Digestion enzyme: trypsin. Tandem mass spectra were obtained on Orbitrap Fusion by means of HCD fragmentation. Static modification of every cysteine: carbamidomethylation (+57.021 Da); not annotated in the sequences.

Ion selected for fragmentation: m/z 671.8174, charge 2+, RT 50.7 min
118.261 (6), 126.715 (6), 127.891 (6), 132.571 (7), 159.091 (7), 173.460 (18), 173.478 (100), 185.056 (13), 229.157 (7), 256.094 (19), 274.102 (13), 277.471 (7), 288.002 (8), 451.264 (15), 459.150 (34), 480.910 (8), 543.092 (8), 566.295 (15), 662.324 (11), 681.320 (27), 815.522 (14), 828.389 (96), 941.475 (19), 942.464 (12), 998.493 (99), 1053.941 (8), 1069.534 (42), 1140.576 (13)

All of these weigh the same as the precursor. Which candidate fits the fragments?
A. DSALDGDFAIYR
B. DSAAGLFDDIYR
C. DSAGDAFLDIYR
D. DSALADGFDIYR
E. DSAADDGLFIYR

The answer is B.

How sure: 99%
Matched peaks:
y3 451.264
y4 566.295
y5 681.320
y6 828.389
y7 941.475
y8 998.493
y9 1069.534
y10 1140.576
b3 274.102
b7 662.324
b2-H2O 185.056
b3-H2O 256.094